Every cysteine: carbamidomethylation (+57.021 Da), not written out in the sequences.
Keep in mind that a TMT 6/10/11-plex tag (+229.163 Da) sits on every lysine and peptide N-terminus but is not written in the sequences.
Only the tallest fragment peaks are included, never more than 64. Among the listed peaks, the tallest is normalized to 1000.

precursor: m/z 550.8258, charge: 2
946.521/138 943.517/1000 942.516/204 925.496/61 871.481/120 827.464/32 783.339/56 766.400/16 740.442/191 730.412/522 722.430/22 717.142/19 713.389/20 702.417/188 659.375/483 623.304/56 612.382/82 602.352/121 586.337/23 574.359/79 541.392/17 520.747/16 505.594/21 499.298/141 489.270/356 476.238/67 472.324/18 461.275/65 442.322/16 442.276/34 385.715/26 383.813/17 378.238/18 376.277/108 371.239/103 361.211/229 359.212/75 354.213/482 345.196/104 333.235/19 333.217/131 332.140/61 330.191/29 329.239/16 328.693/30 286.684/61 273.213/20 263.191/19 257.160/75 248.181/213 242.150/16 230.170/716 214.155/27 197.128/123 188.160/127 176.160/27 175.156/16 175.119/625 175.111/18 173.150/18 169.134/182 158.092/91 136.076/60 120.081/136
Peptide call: MQIGAPVR
P(correct): 0.99
Modifications: only the fixed ones; Molecular formula: C45[13C]4H86N13[15N]O12S; Bonds covered: 7 of 7; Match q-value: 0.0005; Order not shown by the fragments: none
Fragment annotation: y1 = 175.12, y3 = 371.24, y4 = 442.28, y5 = 499.30, y6 = 612.38, y7 = 740.44, b1 = 361.21, b2 = 489.27, b3 = 602.35, b4 = 659.38, b5 = 730.41, b6 = 827.46, y1-NH3 = 158.09, y2-NH3 = 257.16, y3-NH3 = 354.21, b5-NH3 = 713.39, a1 = 333.22, a2 = 461.28, a3 = 574.36, a5 = 702.42, PV-CO internal = 169.13, PV internal = 197.13, QI-CO internal = 214.16, QI internal = 242.15, whole tag = 230.17

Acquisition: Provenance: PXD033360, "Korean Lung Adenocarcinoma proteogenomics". The biological source of the sample is Homo sapiens. Experimental condition: material: lung tissue; clinical group: never-smoker lung adenocarcinoma without EGFR or ALK alteration; extract: tryptic peptides, high-pH reversed-phase fraction, global proteome; fraction: 7. The digestion used trypsin. Run on Q Exactive, fragmented with HCD.